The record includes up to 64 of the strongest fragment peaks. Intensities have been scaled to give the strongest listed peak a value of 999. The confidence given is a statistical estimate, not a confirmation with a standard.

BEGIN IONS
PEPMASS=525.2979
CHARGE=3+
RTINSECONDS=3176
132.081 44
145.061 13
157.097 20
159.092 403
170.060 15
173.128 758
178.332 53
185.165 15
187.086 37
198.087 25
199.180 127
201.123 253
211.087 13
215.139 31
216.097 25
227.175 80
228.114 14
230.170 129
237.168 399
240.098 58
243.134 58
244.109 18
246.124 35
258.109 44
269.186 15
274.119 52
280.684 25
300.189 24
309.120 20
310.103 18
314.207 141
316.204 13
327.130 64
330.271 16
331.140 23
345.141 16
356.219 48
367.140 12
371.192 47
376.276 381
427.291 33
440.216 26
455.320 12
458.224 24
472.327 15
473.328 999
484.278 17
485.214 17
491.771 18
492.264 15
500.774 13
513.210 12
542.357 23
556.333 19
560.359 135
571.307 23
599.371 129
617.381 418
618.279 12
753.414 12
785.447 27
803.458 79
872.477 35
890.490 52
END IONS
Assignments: 376.276 y1; 473.328 y2; 237.168 y2^2; 560.359 y3; 280.684 y3^2; 617.381 y4; 803.458 y5; 890.490 y6; 201.123 b2; 314.207 b3; 427.291 b4; 556.333 b5; 455.320 y2-H2O; 599.371 y4-H2O; 300.189 y4-H2O^2; 785.447 y5-H2O; 872.477 y6-H2O; 500.774 y7-H2O^2; 753.414 b7-H2O; 173.128 a2; 145.061 internal-GS; 198.087 internal-QS-H2O; 199.180 internal-II-CO; 215.139 internal-IE-CO; 216.097 internal-QS; 227.175 internal-II; 240.098 internal-EQ-H2O; 243.134 internal-IE; 244.109 internal-WG; 246.124 internal-SW-CO; 258.109 internal-EQ; 274.119 internal-SW; 327.130 internal-EQS-H2O; 331.140 internal-SWG; 345.141 internal-EQS; 356.219 internal-IIE; 371.192 internal-IEQ; 458.224 internal-IEQS; 484.278 internal-IIEQ; 159.092 Imm-W; 230.170 cleaved tag
Call: TVIIEQSWGSPK(tmt)
Chance of being right: 99%
PTMs: a TMT 6/10/11-plex tag on K12
Calculated mass: 1572.8714 Da
Error: +0.3 ppm
Bonds covered: 10 of 11
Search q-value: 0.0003

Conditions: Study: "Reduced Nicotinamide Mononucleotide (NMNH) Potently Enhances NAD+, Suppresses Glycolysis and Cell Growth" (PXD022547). In terms of species, the sample is from Homo sapiens. Experimental condition: material: cultured cells. The proteins underwent trypsin digestion. Instrument: Orbitrap Fusion Lumos; fragmentation: HCD.